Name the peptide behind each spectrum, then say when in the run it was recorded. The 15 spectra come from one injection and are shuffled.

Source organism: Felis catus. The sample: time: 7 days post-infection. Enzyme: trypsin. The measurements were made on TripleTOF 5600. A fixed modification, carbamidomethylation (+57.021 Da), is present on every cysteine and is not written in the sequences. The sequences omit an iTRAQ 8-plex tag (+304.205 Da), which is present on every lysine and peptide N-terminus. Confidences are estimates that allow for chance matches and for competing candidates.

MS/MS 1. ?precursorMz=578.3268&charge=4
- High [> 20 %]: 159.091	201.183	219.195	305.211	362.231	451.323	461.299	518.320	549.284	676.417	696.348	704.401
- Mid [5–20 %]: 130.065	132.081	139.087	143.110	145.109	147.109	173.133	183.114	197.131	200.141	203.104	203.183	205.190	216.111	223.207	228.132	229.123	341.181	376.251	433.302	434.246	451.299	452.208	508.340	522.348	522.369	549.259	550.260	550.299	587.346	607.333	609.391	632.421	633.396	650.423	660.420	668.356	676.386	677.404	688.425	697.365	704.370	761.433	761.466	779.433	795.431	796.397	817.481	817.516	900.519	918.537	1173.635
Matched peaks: y1 451.323, y2 522.348, y3 650.423, b1 362.231, b2 461.299, b3 518.320, b4 704.401, b5 817.481, b6 918.537, y3-NH3 633.396, y4-H2O 761.433, y12-NH3²⁺ 795.431, b6-H2O 900.519, b9-H2O 1173.635, a2 433.302, int(LN) 228.132, Imm-W 159.091, intact tag 305.211
Call: GVGWLTEGSLNLEQAK
ID confidence: 99%
Eluted at 42.1 min

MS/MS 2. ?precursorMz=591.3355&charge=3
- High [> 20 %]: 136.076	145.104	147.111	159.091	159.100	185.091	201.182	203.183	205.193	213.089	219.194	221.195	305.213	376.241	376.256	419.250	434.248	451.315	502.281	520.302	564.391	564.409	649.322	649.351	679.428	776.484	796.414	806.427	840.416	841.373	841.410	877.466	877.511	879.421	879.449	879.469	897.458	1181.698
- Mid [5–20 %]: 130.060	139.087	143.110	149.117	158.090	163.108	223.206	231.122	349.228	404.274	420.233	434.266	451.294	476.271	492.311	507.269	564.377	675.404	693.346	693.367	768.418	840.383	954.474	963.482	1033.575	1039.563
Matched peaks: y1 451.315, y2 564.409, y3 679.428, y4 776.484, b1 419.250, b2 520.302, b3 649.351, b4 796.414, b5 897.458, b5-H2O 879.449, a2 492.311, a4 768.418, intact tag 305.213
Call: NTEFTVPDLK
ID confidence: 99%
Eluted at 33.9 min

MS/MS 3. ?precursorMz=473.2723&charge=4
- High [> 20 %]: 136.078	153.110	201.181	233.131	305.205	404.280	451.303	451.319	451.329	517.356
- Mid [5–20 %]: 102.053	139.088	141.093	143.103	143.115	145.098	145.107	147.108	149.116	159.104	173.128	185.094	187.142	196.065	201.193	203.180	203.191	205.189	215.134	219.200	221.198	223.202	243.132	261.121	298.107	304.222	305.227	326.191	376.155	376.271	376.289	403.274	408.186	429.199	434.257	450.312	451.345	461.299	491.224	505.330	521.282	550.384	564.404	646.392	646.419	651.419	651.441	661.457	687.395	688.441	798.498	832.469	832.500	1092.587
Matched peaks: y1 451.319, y2 550.384, y3 651.441, y4 798.498, b1 404.280, b2 517.356, b5 832.469, b7 1092.587, a1 376.289, int(LEAD) 429.199, Imm-E 102.053, Imm-Y 136.078
Call: VLEADPYFTVK
ID confidence: 99%
Eluted at 39.7 min

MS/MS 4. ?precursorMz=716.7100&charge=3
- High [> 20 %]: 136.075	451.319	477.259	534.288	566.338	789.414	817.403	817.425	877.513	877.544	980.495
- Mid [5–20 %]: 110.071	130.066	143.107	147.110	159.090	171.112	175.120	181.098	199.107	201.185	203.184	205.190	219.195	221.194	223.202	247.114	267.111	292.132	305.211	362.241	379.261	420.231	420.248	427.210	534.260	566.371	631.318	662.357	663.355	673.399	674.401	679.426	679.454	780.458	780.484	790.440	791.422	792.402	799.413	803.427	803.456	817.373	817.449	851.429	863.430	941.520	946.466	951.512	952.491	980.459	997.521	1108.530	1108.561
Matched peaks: y1 451.319, y2 566.338, y3 679.426, y4 780.484, y5 877.544, b1 362.241, b2 477.259, b3 534.288, b5 817.425, b6 980.495, b7 1108.530, b5-H2O 799.413, a6 952.491, int(PT-H2O) 181.098, int(PT) 199.107, int(YQ) 292.132, Imm-Y 136.075, Imm-W 159.090
Call: GDGPWYQYPTIDK
ID confidence: 99%
Eluted at 34.7 min

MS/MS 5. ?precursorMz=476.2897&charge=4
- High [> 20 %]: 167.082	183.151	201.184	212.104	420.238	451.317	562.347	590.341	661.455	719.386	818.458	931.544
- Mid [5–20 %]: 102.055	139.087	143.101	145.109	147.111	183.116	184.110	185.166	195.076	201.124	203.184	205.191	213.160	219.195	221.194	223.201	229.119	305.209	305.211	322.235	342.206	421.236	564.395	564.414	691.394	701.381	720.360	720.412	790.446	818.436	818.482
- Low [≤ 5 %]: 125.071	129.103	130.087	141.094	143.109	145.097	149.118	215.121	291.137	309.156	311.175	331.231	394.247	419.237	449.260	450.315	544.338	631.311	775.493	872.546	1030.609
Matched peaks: y1 451.317, y2 564.395, y3 661.455, y3²⁺ 331.231, y4 775.493, y5 872.546, b1 420.238, b3 590.341, b4 719.386, b5 818.458, b6 931.544, b7 1030.609, b4-H2O 701.381, a2 449.260, a3 562.347, a4 691.394, int(PN-CO) 184.110, int(VI-CO) 185.166, int(EV-CO) 201.124, int(PN) 212.104, int(VI) 213.160, int(EV) 229.119, int(PNP) 309.156, Imm-E 102.055, intact tag 305.211
Call: DGLEVIVPNPIK
ID confidence: 99%
Eluted at 37.2 min

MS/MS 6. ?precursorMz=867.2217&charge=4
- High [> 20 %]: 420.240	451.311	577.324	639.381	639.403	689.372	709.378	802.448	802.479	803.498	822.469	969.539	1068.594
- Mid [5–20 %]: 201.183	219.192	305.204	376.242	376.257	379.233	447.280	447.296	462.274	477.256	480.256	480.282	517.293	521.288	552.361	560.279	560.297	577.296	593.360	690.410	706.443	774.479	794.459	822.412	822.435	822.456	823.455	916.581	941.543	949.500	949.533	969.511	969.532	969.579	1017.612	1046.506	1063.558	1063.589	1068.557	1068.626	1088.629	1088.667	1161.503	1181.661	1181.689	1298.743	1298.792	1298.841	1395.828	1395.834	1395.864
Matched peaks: y5 577.324, y6 690.410, y7 803.498, y8 916.581, y9 1017.612, y10 1088.667, y12 1298.792, y13 1395.834, b1 420.240, b2 521.288, b4 689.372, b5 802.448, b6 949.533, b7 1063.558, y5-NH3 560.297, int(PPLA) 379.233, int(PPLAT) 480.282
Call: DTPALFNFTTQELSSNPPLATILIPPHAR
ID confidence: 99%
Eluted at 52.3 min

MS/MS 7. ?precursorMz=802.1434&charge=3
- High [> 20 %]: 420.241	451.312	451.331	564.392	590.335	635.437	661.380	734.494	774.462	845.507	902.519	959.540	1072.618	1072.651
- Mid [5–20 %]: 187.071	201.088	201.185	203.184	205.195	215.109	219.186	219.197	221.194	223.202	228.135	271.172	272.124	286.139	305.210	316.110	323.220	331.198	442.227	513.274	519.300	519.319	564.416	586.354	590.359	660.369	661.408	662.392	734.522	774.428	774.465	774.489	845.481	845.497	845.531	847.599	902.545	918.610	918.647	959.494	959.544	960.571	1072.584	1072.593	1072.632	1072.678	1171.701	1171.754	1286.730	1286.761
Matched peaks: y1 451.312, y2 564.392, y3 635.437, y4 734.494, y5 847.599, y6 918.647, b1 420.241, b2 519.300, b3 590.335, b4 661.380, b5 774.465, b6 845.507, b7 902.519, b8 959.544, b9 1072.632, b10 1171.701, b11 1286.730, int(GGL) 228.135, int(AEA) 272.124, int(VDA) 286.139, intact tag 305.210
Call: DVAAIAGGLVDAEALVALK
ID confidence: 99%
Eluted at 53.0 min

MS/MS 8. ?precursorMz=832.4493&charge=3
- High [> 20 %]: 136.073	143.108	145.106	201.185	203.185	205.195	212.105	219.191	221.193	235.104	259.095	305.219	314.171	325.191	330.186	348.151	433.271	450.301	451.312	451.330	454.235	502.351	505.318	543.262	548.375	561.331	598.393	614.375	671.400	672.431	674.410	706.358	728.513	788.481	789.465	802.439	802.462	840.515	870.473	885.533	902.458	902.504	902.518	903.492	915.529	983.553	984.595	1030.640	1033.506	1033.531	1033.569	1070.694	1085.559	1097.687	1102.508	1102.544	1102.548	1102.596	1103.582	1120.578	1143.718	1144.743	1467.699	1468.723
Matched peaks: y1 451.312, y2 614.375, y3 671.400, y4 802.439, y5 915.529, b1 433.271, b2 561.331, b3 674.410, b5 902.504, b6 1033.531, b7 1120.578, b10 1467.699, y13-H2O²⁺ 902.458, b7-H2O 1102.548, int(AEI) 314.171, Imm-Y 136.073
Call: QQLNNMSFAEIIMGYK
ID confidence: 99%
Eluted at 50.3 min

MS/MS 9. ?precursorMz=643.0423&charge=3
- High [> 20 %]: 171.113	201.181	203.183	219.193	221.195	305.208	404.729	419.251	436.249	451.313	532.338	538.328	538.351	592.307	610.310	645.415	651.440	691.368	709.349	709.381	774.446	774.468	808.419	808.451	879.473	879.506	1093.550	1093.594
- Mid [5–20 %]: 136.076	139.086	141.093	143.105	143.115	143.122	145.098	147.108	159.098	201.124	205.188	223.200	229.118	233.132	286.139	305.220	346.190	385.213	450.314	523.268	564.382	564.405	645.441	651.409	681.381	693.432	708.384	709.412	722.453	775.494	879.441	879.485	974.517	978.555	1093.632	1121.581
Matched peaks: y1 451.313, y2 564.405, y3 693.432, b1 419.251, b2 532.338, b3 645.415, b4 774.468, b7 1121.581, b6-H2O 974.517
Call: NLIEMSELEIK
ID confidence: 99%
Eluted at 41.8 min

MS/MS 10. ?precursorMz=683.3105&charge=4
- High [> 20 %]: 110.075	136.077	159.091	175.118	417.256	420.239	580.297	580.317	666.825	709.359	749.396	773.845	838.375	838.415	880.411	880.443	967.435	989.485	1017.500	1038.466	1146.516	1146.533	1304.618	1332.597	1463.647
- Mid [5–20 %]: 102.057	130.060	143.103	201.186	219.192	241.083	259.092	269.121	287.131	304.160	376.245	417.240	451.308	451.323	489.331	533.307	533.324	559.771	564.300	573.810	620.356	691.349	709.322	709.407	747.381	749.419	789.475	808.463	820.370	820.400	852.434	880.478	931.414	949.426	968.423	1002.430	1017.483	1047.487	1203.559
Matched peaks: y1 175.118, y2 304.160, y3 417.240, y4 580.317, y5 709.359, y7 967.435, y8 1038.466, b1 420.239, b2 533.324, b3 620.356, b4 749.396, b5 880.443, b6 1017.500, b7 1146.533, b8 1332.597, b8²⁺ 666.825, b9 1463.647, y2-NH3 287.131, y5-H2O 691.349, y6-H2O 820.370, y7-H2O 949.426, b10-H2O²⁺ 773.845, b11-NH3²⁺ 838.375, b14-H2O²⁺ 1002.430, a8 1304.618, int(EE-H2O) 241.083, int(EE) 259.092, Imm-Y 136.077, Imm-W 159.091
Call: DLSEMHEWMTQAEEEYLER
ID confidence: 99%
Eluted at 50.0 min

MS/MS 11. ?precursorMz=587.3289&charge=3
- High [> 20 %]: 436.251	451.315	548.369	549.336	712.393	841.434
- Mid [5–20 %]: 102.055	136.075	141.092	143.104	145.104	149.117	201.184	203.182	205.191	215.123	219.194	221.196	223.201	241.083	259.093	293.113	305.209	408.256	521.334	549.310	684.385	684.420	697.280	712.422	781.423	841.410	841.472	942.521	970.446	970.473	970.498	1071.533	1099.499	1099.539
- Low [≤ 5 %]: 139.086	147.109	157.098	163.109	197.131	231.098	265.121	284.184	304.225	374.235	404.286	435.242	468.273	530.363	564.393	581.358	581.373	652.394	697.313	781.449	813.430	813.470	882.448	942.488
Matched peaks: y1 451.315, y2 548.369, b1 436.251, b2 549.336, b3 712.393, b4 841.434, b5 970.498, b6 1099.539, a1 408.256, a2 521.334, a5 942.488, a6 1071.533, int(EE-CO) 231.098, int(EE-H2O) 241.083, int(EE) 259.093, int(YE) 293.113, Imm-E 102.055, Imm-Y 136.075, intact tag 305.209
Call: MLYEEEIPK
ID confidence: 99%
Eluted at 32.6 min

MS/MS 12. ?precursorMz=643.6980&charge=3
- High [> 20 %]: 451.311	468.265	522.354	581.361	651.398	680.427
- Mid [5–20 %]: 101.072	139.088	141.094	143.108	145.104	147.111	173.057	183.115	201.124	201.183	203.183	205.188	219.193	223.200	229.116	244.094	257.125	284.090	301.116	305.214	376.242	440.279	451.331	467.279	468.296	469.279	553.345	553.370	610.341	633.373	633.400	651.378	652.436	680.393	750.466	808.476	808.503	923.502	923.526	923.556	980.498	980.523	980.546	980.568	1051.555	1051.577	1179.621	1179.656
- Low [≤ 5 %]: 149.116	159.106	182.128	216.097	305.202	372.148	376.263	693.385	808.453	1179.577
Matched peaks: y1 451.311, y2 522.354, y3 651.398, y4 750.466, b2 581.361, b3 680.427, b4 808.476, b5 923.526, b6 980.546, b7 1051.577, b8 1179.621, a1 440.279, a2 553.370, a3 652.436, int(DG) 173.057, int(VE-CO) 201.124, int(QD-CO) 216.097, int(VE) 229.116, int(QD) 244.094, int(GAQ) 257.125, int(QDG) 301.116, Imm-Q 101.072, intact tag 305.214
Call: YLVQDGAQVEAK
ID confidence: 99%
Eluted at 28.4 min

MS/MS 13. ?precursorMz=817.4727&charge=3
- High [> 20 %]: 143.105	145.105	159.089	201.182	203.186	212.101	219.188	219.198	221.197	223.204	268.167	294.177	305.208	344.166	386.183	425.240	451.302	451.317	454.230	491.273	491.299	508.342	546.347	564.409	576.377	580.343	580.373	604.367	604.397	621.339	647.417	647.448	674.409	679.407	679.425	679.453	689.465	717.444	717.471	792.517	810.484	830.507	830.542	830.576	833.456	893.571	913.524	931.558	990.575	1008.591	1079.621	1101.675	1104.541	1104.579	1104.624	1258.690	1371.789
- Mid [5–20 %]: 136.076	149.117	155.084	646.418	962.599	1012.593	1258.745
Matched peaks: y1 451.317, y3 679.425, y4 792.517, y5 893.571, y6 1008.591, y7 1079.621, b1 491.299, b2 604.367, b3 717.471, b4 830.542, b5 990.575, b6 1104.624, b8 1258.690, b9 1371.789, a2 576.377, a3 689.465, int(PGL) 268.167, int(PGLAD) 454.230, Imm-W 159.089
Call: WLLLCNPGLADTIVEK
ID confidence: 99%
Eluted at 50.6 min

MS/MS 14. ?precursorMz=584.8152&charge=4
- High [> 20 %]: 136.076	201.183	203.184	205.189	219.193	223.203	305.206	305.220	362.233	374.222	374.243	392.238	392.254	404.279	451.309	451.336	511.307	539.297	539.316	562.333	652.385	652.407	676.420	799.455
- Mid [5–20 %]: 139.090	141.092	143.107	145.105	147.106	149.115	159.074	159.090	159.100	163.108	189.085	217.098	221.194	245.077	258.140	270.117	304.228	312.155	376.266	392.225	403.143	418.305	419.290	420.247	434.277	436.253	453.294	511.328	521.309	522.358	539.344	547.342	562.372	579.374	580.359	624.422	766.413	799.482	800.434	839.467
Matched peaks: y1 451.309, y2 579.374, y3 676.420, b1 392.238, b2 539.316, b3 652.407, b4 799.455, y2-NH3 562.333, b2-H2O 521.309, a2 511.307, int(SEDA) 403.143, intact tag 305.206
Call: SFIFMSEDALTNPQK
ID confidence: 99%
Eluted at 42.6 min

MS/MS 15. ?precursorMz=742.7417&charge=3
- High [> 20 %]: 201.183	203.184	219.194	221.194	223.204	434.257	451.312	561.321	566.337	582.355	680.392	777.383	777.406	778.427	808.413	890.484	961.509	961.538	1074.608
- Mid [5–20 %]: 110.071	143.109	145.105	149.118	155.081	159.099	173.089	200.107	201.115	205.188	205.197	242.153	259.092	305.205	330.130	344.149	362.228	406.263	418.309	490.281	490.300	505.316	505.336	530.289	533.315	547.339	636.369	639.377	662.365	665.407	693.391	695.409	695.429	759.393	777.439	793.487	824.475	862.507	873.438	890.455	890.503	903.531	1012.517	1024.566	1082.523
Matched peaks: y1 451.312, y2 582.355, y3 695.429, y4 824.475, y6 1024.566, b1 362.228, b2 490.300, b3 561.321, b4 662.365, b5 777.406, b6 890.484, b7 961.538, b8 1074.608, b5-H2O 759.393, b6-NH3 873.438, int(AEE) 330.130
Call: GQATDIAIQAEEIMK
ID confidence: 99%
Eluted at 40.3 min